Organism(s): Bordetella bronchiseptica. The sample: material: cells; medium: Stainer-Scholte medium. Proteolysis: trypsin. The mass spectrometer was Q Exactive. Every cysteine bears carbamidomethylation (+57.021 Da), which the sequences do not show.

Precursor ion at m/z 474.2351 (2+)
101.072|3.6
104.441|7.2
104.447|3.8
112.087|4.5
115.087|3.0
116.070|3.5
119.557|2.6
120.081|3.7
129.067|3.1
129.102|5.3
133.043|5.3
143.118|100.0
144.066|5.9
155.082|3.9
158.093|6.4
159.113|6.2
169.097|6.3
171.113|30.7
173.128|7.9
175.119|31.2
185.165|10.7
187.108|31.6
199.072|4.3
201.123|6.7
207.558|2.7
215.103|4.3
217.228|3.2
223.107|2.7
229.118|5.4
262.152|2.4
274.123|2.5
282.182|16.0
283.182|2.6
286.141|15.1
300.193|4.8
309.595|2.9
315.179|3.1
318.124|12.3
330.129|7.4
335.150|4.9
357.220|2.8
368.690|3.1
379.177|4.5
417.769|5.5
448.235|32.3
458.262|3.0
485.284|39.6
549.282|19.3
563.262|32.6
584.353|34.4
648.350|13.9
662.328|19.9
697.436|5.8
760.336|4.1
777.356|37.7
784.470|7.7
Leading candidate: GLDVDLCR
Probability correct: 99%
Modifications: only the fixed ones
Calculated monoisotopic mass: 946.4542 Da
Mass error: +1.5 ppm
Explained intensity: 55%
Bonds covered: 6 of 7
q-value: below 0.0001
Stretches of unproven order: G1-L2
Matched peaks:
112.087 → immonium R-17
133.043 → immonium C(cam)
143.118 → a2
158.093 → y1-17
171.113 → b2
175.119 → y1
201.123 → int LD-28
215.103 → int DV
229.118 → int LD
274.123 → int LC
286.141 → b3
318.124 → y2-17
330.129 → int DVD
335.150 → y2
448.235 → y3
563.262 → y4
662.328 → y5
760.336 → y6-17
777.356 → y6
Looks chimeric with: VSIVGIGM(ox)R (2+), giving b2 187.108, b3 300.193, y3 379.177, y5 549.282, y6 648.350